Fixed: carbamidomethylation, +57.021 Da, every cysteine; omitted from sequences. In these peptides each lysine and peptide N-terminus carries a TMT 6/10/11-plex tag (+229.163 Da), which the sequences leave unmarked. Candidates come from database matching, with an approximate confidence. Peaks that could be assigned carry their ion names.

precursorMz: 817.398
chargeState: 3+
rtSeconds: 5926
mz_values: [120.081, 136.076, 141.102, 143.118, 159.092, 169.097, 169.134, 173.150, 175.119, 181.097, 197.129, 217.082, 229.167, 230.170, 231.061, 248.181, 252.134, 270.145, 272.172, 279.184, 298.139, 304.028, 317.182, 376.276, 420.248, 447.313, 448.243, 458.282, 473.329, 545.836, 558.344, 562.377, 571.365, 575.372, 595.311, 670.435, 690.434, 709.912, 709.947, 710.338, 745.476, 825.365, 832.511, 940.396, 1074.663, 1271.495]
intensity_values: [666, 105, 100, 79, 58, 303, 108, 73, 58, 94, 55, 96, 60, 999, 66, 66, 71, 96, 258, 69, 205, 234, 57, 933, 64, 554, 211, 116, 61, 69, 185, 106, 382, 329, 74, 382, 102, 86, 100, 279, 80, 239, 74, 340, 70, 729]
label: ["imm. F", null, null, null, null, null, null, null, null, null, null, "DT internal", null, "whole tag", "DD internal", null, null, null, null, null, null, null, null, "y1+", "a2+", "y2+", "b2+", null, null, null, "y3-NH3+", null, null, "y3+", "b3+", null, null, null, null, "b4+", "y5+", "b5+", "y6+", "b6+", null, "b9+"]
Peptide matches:
* SMFDDDTDDIFSSGLQAK - high, 99%
Theoretical neutral mass: 2449.1725 Da
Taxon: Mus musculus
Neutral mass: 2449.172 Da

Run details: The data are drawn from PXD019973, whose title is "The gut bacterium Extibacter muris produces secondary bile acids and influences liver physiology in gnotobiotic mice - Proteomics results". Sample from Mus musculus. Sample details: material: liver. The protease here was trypsin. Note that the instrument was Q Exactive HF.